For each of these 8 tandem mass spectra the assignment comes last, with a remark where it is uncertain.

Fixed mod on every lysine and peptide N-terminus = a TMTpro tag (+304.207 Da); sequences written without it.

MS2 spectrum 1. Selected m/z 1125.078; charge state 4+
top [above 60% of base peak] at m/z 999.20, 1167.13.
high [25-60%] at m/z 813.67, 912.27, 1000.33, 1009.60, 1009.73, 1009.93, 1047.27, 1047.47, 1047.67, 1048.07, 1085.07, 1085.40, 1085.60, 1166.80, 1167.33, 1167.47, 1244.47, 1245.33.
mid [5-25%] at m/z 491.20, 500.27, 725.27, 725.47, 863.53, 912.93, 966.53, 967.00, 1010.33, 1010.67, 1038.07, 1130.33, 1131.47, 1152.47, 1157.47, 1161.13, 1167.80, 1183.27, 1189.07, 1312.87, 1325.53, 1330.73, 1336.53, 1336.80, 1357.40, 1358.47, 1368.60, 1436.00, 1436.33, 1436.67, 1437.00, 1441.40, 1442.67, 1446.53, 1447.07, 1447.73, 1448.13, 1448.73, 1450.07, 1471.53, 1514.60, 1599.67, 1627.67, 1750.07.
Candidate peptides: {"ADAQQNKFN[+0.9840]KDQQSAFYEILNMPNLNEEQR": "very weak, 20%", "ADAQQN[+0.9840]KFNKDQQSAFYEILNMPNLNEEQR": "very weak, 15%", "ADAQQNKFNKDQQ[+0.9840]SAFYEILNMPNLNEEQR": "very weak, 10%", "ADAQQNKFNKDQ[+0.9840]QSAFYEILNMPNLNEEQR": "very weak, 10%"}
Neutral mass: 4496.283 Da
Fragment matches, taking the likeliest candidate: b2 491.20 | y8^2+ 500.27 | b9^2+ 813.67 | b15^3+ 863.53 | b17^3+ 967.00 | y8 999.20 | y8 13C 1000.33 | b18^3+ 1009.73 | b19^3+ 1047.47 | b20^3+ 1085.07 | y9 1130.33 | b22^3+ 1167.13 | y10 1244.47 | y10 13C 1245.33 | y27^3+ or b26^3+ 1312.87 | y28^3+ or a7 1336.53 | y11 1357.40 | y11 13C 1358.47 | b16^2+ or y29-H2O^3+ 1368.60 | y21^2+ 1436.33 | b17^2+ 1450.07 | b18^2+ 1514.60 | y13 1599.67 | b20^2+ 1627.67 | b22^2+ 1750.07

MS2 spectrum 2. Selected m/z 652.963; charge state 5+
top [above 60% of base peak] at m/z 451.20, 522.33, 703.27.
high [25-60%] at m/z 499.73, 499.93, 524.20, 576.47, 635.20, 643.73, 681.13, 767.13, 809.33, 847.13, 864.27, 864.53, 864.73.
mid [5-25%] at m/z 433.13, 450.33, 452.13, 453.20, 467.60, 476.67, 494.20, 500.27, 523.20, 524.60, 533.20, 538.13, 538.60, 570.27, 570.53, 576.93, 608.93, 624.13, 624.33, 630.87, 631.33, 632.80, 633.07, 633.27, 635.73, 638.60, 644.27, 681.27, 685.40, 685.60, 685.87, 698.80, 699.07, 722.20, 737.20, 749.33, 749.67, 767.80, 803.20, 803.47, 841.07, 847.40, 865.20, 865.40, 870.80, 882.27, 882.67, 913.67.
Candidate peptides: {"N[+0.9840]GFIQSLKDDPSQSAN[+0.9840]LLAEAK": "weak, 40%", "N[+0.9840]GFIQSLKDDPSQ[+0.9840]SANLLAEAK": "very weak, 20%"}
Neutral mass: 3259.779 Da
Fragment matches, taking the likeliest candidate: y1 451.20 | y1 13C 452.13 | y2 522.33 | y2 13C 523.20 | b3 624.13 | y4 722.20 | b4 737.20 | y12^2+ 767.13 | b10^2+ 864.27 | y14^2+ 882.27

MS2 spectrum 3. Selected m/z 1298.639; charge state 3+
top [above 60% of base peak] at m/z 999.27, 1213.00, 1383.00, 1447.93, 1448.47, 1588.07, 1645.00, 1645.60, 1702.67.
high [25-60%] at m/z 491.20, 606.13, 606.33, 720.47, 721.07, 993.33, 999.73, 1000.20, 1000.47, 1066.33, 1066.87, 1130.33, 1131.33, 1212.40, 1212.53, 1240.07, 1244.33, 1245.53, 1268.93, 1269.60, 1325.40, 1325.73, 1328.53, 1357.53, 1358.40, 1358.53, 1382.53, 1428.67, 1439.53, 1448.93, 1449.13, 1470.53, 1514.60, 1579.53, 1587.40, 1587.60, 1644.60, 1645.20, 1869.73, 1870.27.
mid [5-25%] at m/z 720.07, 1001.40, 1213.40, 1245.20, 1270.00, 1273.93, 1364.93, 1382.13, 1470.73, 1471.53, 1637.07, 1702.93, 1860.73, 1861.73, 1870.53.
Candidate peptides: {"ADN[+0.9840]NFNKEQQN[+0.9840]AFYEILNMPNLNEEQR": "very weak, 20%", "ADN[+0.9840]NFNKEQQNAFYEILNMPNLNEEQR as its M+1 isotope": "very weak, 15%", "ADN[+0.9840]NFN[+0.9840]KEQQNAFYEILNMPNLNEEQR": "very weak, 10%", "ADN[+0.9840]NFNKEQ[+0.9840]QNAFYEILNMPNLNEEQR": "very weak, 10%"}
Neutral mass: 3892.895 Da
Fragment matches, taking the likeliest candidate: b2 491.20 | b3 606.33 | b4 720.07 | b12^2+ 993.33 | y8 999.27 | b13^2+ 1066.33 | y9 1130.33 | b15^2+ 1213.00 | y10 1244.33 | y10 13C 1245.20 | b16^2+ 1268.93 | b17^2+ 1325.40 | y11 1357.53 | y11 13C 1358.40 | b18^2+ 1383.00 | b19^2+ 1447.93 | y12 1470.53 | y22^2+ or a8 1514.60 | y23^2+ 1588.07 | y24^2+ 1645.00 | y25^2+ 1702.67 | b26^2+ 1860.73

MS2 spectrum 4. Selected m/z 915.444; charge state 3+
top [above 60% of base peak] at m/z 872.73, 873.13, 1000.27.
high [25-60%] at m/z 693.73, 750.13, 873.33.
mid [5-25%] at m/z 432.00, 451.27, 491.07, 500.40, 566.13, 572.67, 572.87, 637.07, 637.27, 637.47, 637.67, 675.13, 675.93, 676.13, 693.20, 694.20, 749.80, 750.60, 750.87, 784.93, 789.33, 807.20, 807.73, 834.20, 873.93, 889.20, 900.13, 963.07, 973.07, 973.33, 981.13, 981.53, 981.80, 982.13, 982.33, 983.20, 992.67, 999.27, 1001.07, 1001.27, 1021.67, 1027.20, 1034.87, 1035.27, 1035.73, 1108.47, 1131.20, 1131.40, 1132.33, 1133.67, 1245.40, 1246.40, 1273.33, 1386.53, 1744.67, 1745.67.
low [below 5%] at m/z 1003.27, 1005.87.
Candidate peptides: {"DQQSAFYEILNMPNLN[+0.9840]EEQR": "weak, 55%", "DQQSAFYEILNMPN[+0.9840]LNEEQR": "very weak, 20%", "DQQSAFYEILNMPNLNEEQ[+0.9840]R": "very weak, 15%"}
Neutral mass: 2743.310 Da
Fragment matches, taking the likeliest candidate: y3 432.00 | y9^2+ 566.13 | b7^2+ 572.67 | b8^2+ 637.07 | y5 or b3 675.93 | b9^2+ 693.73 | b10^2+ 750.13 | y6 789.33 | b11^2+ 807.20 | b5 834.20 | b12^2+ 872.73 | b6 981.13 | y8 1000.27 | y17^2+ or b15^2+ 1034.87 | y9 1131.40 | y9 13C 1132.33 | y10 1245.40 | y10 13C 1246.40 | b8 1273.33 | b9 1386.53 | b12 1744.67 | b12 13C 1745.67

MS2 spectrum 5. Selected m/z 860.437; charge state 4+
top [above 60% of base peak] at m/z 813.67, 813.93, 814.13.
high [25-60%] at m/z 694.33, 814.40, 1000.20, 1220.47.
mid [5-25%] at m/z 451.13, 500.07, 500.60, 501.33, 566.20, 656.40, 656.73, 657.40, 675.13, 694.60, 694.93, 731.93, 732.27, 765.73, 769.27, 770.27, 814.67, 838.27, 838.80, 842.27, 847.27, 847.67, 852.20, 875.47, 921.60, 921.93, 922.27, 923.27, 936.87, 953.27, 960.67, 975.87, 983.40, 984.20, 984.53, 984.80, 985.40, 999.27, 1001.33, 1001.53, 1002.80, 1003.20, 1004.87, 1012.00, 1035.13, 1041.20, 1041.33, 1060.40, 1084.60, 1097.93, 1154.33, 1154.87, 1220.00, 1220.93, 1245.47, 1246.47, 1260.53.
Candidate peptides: no confident match
Neutral mass: 3437.719 Da

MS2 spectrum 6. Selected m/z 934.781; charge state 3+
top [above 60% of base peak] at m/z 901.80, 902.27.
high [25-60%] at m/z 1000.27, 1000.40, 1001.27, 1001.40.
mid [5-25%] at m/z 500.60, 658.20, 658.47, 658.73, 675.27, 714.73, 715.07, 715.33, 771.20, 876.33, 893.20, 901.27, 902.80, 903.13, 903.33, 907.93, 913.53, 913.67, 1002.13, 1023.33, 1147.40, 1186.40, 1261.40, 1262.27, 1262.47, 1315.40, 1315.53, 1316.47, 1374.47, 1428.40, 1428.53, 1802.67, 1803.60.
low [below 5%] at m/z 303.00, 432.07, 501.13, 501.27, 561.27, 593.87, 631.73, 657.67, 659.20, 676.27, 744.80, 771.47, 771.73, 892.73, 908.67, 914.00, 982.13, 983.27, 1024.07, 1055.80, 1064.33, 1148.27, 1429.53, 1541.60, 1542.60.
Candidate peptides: {"EQQN[+0.9840]AFYEILNM[+15.9949]PNLN[+0.9840]EEQR": "very weak, 30%", "EQQN[+0.9840]AFYEILNM[+15.9949]PN[+0.9840]LNEEQR": "very weak, 20%", "EQ[+0.9840]QNAFYEILNM[+15.9949]PNLN[+0.9840]EEQR": "very weak, 15%", "EQQ[+0.9840]NAFYEILNM[+15.9949]PNLN[+0.9840]EEQR": "very weak, 15%"}
Neutral mass: 2801.321 Da
Fragment matches, taking the likeliest candidate: y2 303.00 | y3 432.07 | y8^2+ 500.60 | b8^2+ 658.73 | b9^2+ 714.73 | b10^2+ 771.47 | b5 876.33 | b12-H2O^2+ 892.73 | b12^2+ 901.80 | y8 1000.27 | b6 1023.33 | y9 1147.40 | y9 13C 1148.27 | b7 1186.40 | y10 1261.40 | y10 13C 1262.27 | b8 1315.40 | y11 1374.47 | b9 1428.53 | b9 13C 1429.53 | b10 1541.60 | b10 13C 1542.60 | b12 1802.67 | b12 13C 1803.60

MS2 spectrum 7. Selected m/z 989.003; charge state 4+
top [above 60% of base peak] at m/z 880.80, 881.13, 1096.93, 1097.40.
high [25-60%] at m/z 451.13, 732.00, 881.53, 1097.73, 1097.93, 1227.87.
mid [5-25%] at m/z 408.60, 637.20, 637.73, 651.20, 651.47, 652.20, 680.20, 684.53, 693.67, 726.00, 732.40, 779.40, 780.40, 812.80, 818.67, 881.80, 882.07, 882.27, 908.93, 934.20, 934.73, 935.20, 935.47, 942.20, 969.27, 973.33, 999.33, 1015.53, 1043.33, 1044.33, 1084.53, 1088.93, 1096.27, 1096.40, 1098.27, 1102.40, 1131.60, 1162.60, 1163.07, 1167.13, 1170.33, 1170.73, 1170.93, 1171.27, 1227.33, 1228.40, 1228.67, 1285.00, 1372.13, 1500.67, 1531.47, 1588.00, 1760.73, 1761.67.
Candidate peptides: {"DQQ[+0.9840]SAFYEILNM[+15.9949]PNLNEEQRN[+0.9840]GFIQSLK": "very weak, 20%", "DQ[+0.9840]QSAFYEILNM[+15.9949]PNLNEEQRN[+0.9840]GFIQSLK": "very weak, 20%", "DQQSAFYEILN[+0.9840]M[+15.9949]PNLNEEQRN[+0.9840]GFIQSLK": "very weak, 15%"}
Neutral mass: 3951.983 Da
Fragment matches, taking the likeliest candidate: y1 451.13 | y3 651.20 | y9^2+ 684.53 | y4 779.40 | b12^2+ 881.53 | b15^2+ 1043.33 | y16^2+ 1096.93 | y17^2+ 1170.33 | y18^2+ 1227.33 | b20^2+ 1372.13 | b10 1500.67 | b23^2+ 1531.47 | b24^2+ 1588.00

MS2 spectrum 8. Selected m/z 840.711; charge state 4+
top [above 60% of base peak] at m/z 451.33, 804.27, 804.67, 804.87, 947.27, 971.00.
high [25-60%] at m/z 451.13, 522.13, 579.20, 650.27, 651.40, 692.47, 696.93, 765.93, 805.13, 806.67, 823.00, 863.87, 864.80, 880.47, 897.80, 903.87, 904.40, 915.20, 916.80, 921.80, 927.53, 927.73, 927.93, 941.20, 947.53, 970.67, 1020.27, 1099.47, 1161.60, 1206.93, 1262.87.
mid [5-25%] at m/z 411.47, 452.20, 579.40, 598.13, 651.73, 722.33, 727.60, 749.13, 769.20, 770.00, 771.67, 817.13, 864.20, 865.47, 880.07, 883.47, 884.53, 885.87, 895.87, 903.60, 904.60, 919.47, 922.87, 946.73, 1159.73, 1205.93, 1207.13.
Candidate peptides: {"N[+0.9840]GFIQSLKDDPSQSANVLGEAQK": "moderate, 65%", "NGFIQSLKDDPSQSAN[+0.9840]VLGEAQK": "very weak, 15%", "NGFIQSLKDDPSQ[+0.9840]SANVLGEAQK": "very weak, 10%", "NGFIQ[+0.9840]SLKDDPSQSANVLGEAQK": "very weak, 5%"}
Neutral mass: 3358.815 Da
Fragment matches, taking the likeliest candidate: y1 451.33 | y1 13C 452.20 | y2 579.20 | y3 650.27 | y16^3+ 765.93 | y13^2+ 817.13 | b5 or y14-H2O^2+ 865.47 | b13^2+ 1020.27 | b15^2+ 1099.47 | b17^2+ 1205.93 | b18^2+ 1262.87

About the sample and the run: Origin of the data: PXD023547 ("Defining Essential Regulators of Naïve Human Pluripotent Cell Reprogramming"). This sample is of Homo sapiens origin. The study identifies regulators of human primed-to-naïve pluripotent stem cell reprogramming using a genome-wide CRISPR screen. The mass spectrometry part uses qPLEX-RIME to compare chromatin-bound interactors of the PRC1.3 subunit PCGF3 in primed cells, primed cells after 48 hours in 5i/L/A reprogramming medium, naïve cells and primed cells lacking PCGF3/5, multiplexed with TMT 16-plex. Experimental condition: material: pluripotent stem cell chromatin; extract: anti-PCGF3+5 chromatin immunoprecipitation (RIME). The enzyme used for digestion was trypsin. Measured on Orbitrap Fusion Lumos (CID). Expect fragment mass errors of up to 0.5 m/z.